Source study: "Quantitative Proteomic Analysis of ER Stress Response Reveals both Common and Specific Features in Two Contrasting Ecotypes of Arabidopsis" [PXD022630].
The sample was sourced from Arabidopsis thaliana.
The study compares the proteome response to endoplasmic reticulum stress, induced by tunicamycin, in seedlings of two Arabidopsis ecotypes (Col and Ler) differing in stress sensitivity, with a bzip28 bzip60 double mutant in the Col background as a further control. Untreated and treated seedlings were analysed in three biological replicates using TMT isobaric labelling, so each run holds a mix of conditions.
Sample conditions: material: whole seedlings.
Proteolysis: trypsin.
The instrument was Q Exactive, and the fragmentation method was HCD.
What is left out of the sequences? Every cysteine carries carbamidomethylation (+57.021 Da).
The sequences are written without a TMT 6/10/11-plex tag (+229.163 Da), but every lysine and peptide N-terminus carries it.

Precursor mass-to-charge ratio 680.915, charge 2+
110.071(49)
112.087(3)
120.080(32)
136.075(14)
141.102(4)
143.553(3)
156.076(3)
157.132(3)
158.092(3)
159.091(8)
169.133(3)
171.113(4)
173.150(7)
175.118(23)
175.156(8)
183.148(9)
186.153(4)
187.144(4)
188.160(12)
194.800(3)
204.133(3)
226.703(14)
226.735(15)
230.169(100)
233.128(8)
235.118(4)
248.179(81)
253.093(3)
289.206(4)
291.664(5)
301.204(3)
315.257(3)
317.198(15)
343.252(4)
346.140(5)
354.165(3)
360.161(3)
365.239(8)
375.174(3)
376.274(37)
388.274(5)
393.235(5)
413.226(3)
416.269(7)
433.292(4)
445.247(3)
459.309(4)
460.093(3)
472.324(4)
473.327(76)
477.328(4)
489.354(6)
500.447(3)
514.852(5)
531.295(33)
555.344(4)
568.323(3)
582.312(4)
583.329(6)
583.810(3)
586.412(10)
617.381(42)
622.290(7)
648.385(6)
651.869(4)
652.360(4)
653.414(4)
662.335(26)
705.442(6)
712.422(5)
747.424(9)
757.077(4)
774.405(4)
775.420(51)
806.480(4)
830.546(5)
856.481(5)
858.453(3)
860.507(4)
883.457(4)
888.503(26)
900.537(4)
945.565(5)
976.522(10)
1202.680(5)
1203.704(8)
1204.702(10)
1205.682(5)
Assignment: SVDMLIPK
P(correct): 0.99
Mods: only the fixed ones | Theoretical neutral mass: 1359.8202 Da | Explained intensity: 42% | Bond coverage: 7 of 7
Explained peaks: 376.274 y1+; 473.327 y2+; 586.412 y3+; 945.565 y6+; 317.198 b1+; 416.269 b2+; 531.295 b3+; 662.335 b4+; 775.420 b5+; 888.503 b6+; 289.206 a1+; 388.274 a2+; 747.424 a5+; 860.507 a6+; 346.140 internal VDM; 360.161 internal DML; 230.169 intact tag